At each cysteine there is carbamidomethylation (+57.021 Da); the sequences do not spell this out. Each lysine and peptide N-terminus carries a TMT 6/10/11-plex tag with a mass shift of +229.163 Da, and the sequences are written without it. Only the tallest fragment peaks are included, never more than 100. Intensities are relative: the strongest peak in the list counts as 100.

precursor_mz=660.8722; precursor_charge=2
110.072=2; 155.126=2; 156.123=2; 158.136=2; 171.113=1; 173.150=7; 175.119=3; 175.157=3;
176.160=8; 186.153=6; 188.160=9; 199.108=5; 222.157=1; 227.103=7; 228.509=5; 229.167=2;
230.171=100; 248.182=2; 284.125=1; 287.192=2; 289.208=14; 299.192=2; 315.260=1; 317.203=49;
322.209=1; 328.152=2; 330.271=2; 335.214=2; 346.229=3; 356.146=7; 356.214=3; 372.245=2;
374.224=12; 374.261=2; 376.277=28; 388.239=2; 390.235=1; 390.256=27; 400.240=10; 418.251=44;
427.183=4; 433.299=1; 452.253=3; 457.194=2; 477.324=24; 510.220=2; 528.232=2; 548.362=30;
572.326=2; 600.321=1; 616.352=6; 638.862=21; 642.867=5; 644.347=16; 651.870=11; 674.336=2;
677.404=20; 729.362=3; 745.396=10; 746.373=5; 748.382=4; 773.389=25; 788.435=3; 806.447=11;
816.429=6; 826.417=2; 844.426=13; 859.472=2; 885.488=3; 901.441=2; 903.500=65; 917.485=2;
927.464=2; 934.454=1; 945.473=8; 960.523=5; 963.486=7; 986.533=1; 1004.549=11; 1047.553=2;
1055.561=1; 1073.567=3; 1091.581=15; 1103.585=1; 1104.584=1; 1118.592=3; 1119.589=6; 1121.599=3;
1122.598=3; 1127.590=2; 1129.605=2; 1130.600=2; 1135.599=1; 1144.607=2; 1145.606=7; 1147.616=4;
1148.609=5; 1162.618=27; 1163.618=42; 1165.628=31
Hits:
- STPEEATK - 0.99
Mods: only the fixed ones
Formula: C51[13C]8H99N11[15N]2O20
Bonds covered: 7 of 7
Source protein: Polyadenylate-binding protein, cytoplasmic and nuclear (PAB1, P04147)
Location: 370-377
Protein's organism: Saccharomyces cerevisiae
Observed mass: 1319.730 Da
Specificity: one end was not made by the enzyme
Residues whose order the peaks leave open: none
Fragment annotation:
- tag ion, 230.171
- y6+, 903.500
- b1+, 317.203
- b2+, 418.251
- y3+, 548.362
- y1+, 376.277
- a2+, 390.256
- b5+, 773.389
- y2+, 477.324
- y4+, 677.404
- b4+, 644.347
- a1+, 289.208
- b6+, 844.426
- y7+, 1004.549
- precursor-H2O++, 651.870
- y5+, 806.447
- b2-H2O+, 400.240
- a5+, 745.396
- b7+, 945.473
- int PEE, 356.146
- int PE, 227.103
- a6+, 816.429
- a4+, 616.352
- int TP, 199.108
- int PEEA, 427.183
- y6++, 452.253
- y5-H2O+, 788.435
- y6-H2O+, 885.488
- int PEEAT, 528.232
- int TPEE, 457.194
- a7+, 917.485
- b7-H2O+, 927.464
- int TPE, 328.152
- b6-H2O+, 826.417
- y7-H2O+, 986.533
- int TP-CO, 171.113

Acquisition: organism=Saccharomyces cerevisiae. Sample conditions: strain: BY4743 (diploid); material: isolated nuclei. Proteolysis: trypsin. Spectra were acquired on Q Exactive.